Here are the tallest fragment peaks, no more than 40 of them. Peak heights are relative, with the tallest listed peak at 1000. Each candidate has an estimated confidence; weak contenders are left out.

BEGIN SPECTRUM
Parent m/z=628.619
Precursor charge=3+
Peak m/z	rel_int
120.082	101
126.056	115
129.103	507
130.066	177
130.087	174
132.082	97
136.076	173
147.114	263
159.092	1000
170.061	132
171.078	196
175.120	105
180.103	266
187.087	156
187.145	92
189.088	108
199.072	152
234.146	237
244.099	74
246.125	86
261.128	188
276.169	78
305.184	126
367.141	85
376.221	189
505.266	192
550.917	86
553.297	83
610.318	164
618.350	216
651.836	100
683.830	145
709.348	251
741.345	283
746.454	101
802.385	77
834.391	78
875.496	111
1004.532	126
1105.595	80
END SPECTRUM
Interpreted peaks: 147.11: y1 +K, 234.15: y2 +S, 305.18: y3 +A, 376.22: y4 +A, 505.27: y5 +E, 618.35: y6 +I, 746.45: y7 +K, 875.50: y8 +E, 1004.53: y9 +E, 1105.60: y10 +T, 553.30: y10^2, 610.32: y11^2 +N, 683.83: y12^2 +M[Oxidation], 741.35: y13^2 +D, 834.39: y14^2 +W, 129.10: y1-H2O, 130.09: y1-NH3, 180.10: y4-NH3^2, 651.84: y12-CH4SO^2, 709.35: y13-CH4SO^2, 802.39: y14-CH4SO^2, 199.07: b2-H2O, 189.09: a2, 159.09: immonium W
Leading candidate: ESWDM[Oxidation]NTEEKIEAASK (99%)
PTMs: oxidation on M5
Calculated monoisotopic mass: 1882.8255 Da
Cleavages seen: 14 of 15
Residues whose order the peaks leave open: E1-S2

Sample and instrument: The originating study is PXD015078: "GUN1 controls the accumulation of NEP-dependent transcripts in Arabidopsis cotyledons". Organism(s): Arabidopsis thaliana. Sample details: strain: Col-0; genotype: wild type; material: seedlings (cotyledons); treatment: none (no lincomycin); time: 6 days after sowing; extract: soluble protein fraction. Peptides were produced with trypsin as the protease. Acquisition was done on Q Exactive.